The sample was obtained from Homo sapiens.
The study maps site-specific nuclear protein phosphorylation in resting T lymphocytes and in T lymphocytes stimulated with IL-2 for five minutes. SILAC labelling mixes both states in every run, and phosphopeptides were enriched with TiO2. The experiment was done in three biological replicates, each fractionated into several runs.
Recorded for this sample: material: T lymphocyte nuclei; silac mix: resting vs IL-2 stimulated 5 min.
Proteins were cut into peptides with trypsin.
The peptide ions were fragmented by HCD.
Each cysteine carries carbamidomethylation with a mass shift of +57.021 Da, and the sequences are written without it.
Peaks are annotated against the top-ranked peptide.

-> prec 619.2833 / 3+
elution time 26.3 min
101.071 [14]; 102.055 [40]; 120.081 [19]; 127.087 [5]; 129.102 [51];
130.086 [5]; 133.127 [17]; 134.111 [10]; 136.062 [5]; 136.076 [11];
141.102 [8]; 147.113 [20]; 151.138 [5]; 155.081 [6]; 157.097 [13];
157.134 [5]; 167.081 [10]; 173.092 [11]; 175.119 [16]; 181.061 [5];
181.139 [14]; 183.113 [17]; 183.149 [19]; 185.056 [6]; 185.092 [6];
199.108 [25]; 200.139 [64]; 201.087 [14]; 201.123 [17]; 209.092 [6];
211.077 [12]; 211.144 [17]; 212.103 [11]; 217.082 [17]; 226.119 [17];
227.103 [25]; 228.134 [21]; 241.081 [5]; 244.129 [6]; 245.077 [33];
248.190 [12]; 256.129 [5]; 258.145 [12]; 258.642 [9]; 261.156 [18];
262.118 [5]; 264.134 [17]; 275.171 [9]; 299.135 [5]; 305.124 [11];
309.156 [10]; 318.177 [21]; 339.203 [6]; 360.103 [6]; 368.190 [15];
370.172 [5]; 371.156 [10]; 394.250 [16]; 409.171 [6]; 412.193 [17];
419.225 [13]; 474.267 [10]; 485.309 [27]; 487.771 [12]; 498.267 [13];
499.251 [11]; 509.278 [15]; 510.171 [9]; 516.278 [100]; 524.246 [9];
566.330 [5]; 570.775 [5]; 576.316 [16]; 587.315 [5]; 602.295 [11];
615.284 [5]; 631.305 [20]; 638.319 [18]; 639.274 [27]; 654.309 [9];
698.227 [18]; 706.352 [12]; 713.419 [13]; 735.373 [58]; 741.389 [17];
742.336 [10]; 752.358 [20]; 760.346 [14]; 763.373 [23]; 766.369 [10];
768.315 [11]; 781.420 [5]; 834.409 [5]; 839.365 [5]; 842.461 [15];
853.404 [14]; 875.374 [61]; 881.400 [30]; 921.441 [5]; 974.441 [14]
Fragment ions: 147.113 [y1 +K]; 261.156 [y2 +N]; 318.177 [y3 +G]; 419.225 [y4 +T]; 516.278 [y5 +P]; 258.642 [y5^2+]; 631.305 [y6 +D]; 760.346 [y7 +E]; 875.374 [y8 +D]; 974.441 [y9 +V]; 211.144 [b2 +LP]; 752.358 [b7]; 881.400 [b8 +E]; 129.102 [y1-18]; 130.086 [y1-17]; 244.129 [y2-17]; 498.267 [y5-18]; 499.251 [y5-17]; 742.336 [y7-18]; 183.149 [a2]; 853.404 [a8]; 256.129 [int PTG]; 309.156 [int PPN]; 360.103 [int DED]; 370.172 [int PTGN]; 371.156 [int DPTG]; 524.246 [int PPNTN]; 639.274 [int PPNTND]; 102.055 [imm(E)]
Possible identities:
1) LPPNTNDEVDEDPTGNK at M+1 - fairly confident, 90%
Mods: none
Molecular formula: C76H119N21O33
Calculated monoisotopic mass: 1853.8279 Da
Share of listed intensity explained: 39%
Bond coverage: 11 of 16
From protein: Splicing factor 3B subunit 3 (SF3B3, Q15393)
Position in protein: 1058-1074
Species: Homo sapiens
Precursor neutral mass: 1854.828 Da (M+1 peak)